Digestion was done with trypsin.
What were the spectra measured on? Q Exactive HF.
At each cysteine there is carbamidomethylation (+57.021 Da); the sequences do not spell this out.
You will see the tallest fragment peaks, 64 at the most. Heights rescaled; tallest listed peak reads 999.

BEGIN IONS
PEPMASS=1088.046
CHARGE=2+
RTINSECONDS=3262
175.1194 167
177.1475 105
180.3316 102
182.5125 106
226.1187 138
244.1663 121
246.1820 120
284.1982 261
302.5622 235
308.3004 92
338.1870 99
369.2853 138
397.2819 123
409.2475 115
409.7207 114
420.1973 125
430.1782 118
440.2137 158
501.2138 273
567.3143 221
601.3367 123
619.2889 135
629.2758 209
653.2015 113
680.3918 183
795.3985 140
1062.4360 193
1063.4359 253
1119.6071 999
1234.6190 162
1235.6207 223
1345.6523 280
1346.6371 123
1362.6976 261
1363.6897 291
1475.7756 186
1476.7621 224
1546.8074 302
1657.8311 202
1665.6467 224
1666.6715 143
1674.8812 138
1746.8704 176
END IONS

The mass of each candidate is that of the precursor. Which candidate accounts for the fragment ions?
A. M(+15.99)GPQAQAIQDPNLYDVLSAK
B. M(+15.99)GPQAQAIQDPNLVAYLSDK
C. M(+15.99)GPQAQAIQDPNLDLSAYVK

M(+15.99)GPQAQAIQDPNLDLSAYVK (C). b and y ion matches: 9 for A, 9 for B and 13 for C.

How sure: almost certain, 99%
Peak assignments:
y10	1119.6071
y14	1546.8074
y12 M+1	1363.6897
y12-NH3	1345.6523
b5	501.2138
y12	1362.6976
y11 M+1	1235.6207
y5	567.3143
b6	629.2758
y15-NH3	1657.8311
y13	1475.7756
y6	680.3918
y11	1234.6190
int DPNL	440.2137
int PQ	226.1187
y15	1674.8812
y2	246.1820
b4	430.1782
y3	409.2475